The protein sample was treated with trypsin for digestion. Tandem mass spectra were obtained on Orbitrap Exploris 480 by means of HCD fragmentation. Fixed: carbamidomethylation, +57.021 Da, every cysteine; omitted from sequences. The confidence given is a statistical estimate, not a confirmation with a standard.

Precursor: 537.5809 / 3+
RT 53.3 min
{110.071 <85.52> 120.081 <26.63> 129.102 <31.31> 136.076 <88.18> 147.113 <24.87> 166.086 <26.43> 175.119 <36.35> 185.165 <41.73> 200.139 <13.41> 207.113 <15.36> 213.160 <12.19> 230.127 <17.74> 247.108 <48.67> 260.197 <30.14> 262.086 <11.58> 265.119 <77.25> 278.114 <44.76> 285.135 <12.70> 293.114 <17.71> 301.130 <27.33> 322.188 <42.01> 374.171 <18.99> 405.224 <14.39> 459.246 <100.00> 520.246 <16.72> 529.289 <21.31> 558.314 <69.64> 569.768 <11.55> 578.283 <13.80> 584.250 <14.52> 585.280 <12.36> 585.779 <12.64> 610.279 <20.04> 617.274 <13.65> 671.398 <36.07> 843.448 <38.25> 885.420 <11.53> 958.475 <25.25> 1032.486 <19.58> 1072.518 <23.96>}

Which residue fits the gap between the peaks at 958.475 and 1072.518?
The residue matching the gap of 114.043 is asparagine (N), residue mass 114.043.

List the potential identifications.
EYVM[+15.9949]NDGDIVHFR (0.99)

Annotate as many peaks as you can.
459.25 [y3], 136.08 [imm Y], 110.07 [imm H], 265.12 [a2], 558.31 [y4], 322.19 [y2], 185.17 [int(IV-CO)], 843.45 [y7], 175.12 [y1], 671.40 [y5], 120.08 [imm F], 958.48 [y8], 1072.52 [y9], 610.28 [y10²⁺], 374.17 [b3-H2O], 230.13 [y3²⁺], 293.11 [b2], 578.28 [y10-CH4SO²⁺], 285.14 [int(HF)], 213.16 [int(IV)], 262.09 [int(M[+15.9949]N)]

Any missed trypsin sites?
No.

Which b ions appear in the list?
b2.

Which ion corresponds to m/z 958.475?
The ion at m/z 958.475 is y8, corresponding to the last 8 residues (DGDIVHFR), charge 1+.

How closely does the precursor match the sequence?
The computed m/z is 537.5804; the error is therefore +0.9 ppm.